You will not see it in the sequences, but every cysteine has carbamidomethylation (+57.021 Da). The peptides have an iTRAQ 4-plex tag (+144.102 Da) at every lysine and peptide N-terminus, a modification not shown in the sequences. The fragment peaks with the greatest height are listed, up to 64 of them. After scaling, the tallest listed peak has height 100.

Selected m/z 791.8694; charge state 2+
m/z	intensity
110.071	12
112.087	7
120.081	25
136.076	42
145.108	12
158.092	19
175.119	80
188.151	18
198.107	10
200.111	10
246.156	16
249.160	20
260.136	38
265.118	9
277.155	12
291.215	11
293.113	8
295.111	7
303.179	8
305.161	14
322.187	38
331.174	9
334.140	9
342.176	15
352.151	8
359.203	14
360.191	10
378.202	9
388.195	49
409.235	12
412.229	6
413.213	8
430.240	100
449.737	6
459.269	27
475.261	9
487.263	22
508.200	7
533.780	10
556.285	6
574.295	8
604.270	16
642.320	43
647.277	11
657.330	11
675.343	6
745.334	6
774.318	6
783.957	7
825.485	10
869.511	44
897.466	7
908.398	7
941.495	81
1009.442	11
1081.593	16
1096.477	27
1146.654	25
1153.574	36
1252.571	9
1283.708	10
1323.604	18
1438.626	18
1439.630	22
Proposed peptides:
#1 DAGVSTYMYEFR (secure)
Modifications: only the fixed ones; Calculated monoisotopic mass: 1581.7255 Da; Precursor error: -0.8 ppm; Bond coverage: 9 of 11; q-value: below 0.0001; Residues the ladder does not order: M8-E10
Ion assignments:
110.071	12	n/a
112.087	7	immonium R-NH3
120.081	25	immonium F
136.076	42	immonium Y
145.108	12	tag ion
158.092	19	y1-NH3
175.119	80	y1
188.151	18	n/a
198.107	10	n/a
200.111	10	n/a
246.156	16	n/a
249.160	20	n/a
260.136	38	b1
265.118	9	n/a
277.155	12	n/a
291.215	11	n/a
293.113	8	n/a
295.111	7	n/a
303.179	8	a2
305.161	14	y2-NH3
322.187	38	y2
331.174	9	b2
334.140	9	internal STY-H2O
342.176	15	n/a
352.151	8	internal STY
359.203	14	n/a
360.191	10	n/a
378.202	9	n/a
388.195	49	b3
409.235	12	n/a
412.229	6	n/a
413.213	8	n/a
430.240	100	n/a
449.737	6	n/a
459.269	27	a4
475.261	9	n/a
487.263	22	b4
508.200	7	n/a
533.780	10	n/a
556.285	6	b5-H2O
574.295	8	b5
604.270	16	n/a
642.320	43	n/a
647.277	11	n/a
657.330	11	b6-H2O
675.343	6	b6
745.334	6	y5
774.318	6	n/a
783.957	7	n/a
825.485	10	n/a
869.511	44	n/a
897.466	7	n/a
908.398	7	y6
941.495	81	n/a
1009.442	11	y7
1081.593	16	n/a
1096.477	27	y8
1146.654	25	n/a
1153.574	36	n/a
1252.571	9	y10
1283.708	10	n/a
1323.604	18	y11
1438.626	18	n/a
1439.630	22	n/a

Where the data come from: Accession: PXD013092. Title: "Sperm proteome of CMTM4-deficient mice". The origin of the sample is Mus musculus. The sample: material: sperm; itraq mix: Cmtm4 knockout and wild type. Proteolysis: trypsin. MS/MS acquired on Q Exactive.